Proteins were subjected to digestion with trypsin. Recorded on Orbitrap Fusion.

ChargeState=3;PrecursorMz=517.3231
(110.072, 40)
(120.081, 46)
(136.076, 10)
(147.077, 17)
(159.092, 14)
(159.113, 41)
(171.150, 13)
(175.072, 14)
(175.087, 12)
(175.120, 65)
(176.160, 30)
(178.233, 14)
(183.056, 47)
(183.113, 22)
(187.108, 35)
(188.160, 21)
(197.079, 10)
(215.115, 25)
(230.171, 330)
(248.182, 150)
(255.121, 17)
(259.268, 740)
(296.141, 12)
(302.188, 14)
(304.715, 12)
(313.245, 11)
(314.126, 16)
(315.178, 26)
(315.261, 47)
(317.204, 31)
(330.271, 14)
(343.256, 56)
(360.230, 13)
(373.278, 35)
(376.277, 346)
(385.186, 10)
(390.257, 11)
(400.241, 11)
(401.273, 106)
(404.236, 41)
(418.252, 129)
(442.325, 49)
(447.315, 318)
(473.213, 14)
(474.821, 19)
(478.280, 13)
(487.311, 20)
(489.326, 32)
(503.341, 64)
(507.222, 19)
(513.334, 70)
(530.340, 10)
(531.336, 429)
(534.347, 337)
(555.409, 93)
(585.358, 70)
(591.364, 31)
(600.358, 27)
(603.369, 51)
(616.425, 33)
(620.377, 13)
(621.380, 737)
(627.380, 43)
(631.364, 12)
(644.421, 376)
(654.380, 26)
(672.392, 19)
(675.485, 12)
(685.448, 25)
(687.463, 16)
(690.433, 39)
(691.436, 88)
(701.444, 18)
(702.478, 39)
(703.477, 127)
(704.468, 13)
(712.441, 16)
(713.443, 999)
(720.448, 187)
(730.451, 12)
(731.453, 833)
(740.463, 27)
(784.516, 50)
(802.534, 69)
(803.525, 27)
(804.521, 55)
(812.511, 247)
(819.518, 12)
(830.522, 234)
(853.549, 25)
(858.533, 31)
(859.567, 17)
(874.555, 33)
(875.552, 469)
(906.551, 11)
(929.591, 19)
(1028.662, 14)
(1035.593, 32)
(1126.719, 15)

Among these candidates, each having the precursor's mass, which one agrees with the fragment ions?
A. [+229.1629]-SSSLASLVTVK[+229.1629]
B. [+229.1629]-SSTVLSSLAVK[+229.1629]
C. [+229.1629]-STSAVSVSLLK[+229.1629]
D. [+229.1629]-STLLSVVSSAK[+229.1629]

(D)

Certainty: 99%
Interpreted peaks: 147.077: int. SS-CO | 159.113: int. SV-CO | 175.072: int. SS | 187.108: int. SV | 230.171: cleaved tag | 302.188: y4-H2O^2 | 317.204: b1 | 376.277: y1 | 390.257: a2 | 400.241: b2-H2O | 418.252: b2 | 447.315: y2 | 503.341: a3 | 531.336: b3 | 534.347: y3 | 603.369: y4-H2O | 616.425: a4 | 621.380: y4 | 644.421: b4 | 713.443: b5-H2O | 720.448: y5 | 731.453: b5 | 812.511: b6-H2O | 819.518: y6 | 830.522: b6 | 906.551: y7 | 929.591: b7